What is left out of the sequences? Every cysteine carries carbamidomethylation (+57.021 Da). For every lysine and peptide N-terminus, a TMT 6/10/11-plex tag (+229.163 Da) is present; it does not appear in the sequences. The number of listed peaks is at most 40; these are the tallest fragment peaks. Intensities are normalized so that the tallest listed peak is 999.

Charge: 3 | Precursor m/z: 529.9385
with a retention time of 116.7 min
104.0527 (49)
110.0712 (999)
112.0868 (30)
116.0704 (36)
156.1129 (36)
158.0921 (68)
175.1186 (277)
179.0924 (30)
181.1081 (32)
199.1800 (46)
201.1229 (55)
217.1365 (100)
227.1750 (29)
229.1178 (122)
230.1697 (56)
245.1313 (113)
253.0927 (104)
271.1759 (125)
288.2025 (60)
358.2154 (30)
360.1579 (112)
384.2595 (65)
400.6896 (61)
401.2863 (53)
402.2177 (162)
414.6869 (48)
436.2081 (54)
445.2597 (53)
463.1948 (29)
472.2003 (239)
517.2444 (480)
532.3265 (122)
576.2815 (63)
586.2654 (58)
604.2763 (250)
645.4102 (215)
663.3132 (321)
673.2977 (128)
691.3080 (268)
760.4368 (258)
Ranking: {"GDDSSHDLMLLR": "confident"}
Chemical formula: C63[13C]4H111N18[15N]O23S
Error: +0.7 ppm
Share of listed intensity explained: 94%
Termini: one end was not made by the enzyme
Peaks accounted for: 104.0527 is immonium M; 110.0712 is immonium H; 112.0868 is immonium R-NH3; 158.0921 is y1-NH3; 175.1186 is y1; 199.1800 is int. LL-CO; 201.1229 is int. DL-CO; 217.1365 is int. LM-CO; 227.1750 is int. LL; 229.1178 is int. DL; 230.1697 is cleaved tag; 245.1313 is int. LM; 253.0927 is int. HD; 271.1759 is y2-NH3; 288.2025 is y2; 358.2154 is int. LML; 360.1579 is int. DLM; 384.2595 is y3-NH3; 401.2863 is y3; 402.2177 is b2; 414.6869 is b6²⁺; 463.1948 is b7-H2O²⁺; 472.2003 is b7²⁺; 517.2444 is b3; 532.3265 is y4; 576.2815 is a4; 586.2654 is b4-H2O; 604.2763 is b4; 645.4102 is y5; 663.3132 is a5; 673.2977 is b5-H2O; 691.3080 is b5; 760.4368 is y6

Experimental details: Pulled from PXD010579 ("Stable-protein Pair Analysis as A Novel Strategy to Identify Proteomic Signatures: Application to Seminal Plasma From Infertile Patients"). Organism of origin: Homo sapiens. Sample conditions: material: seminal plasma. Enzyme used for proteolysis: trypsin. The fragmentation method was HCD, and the measurements were made on LTQ Orbitrap Velos.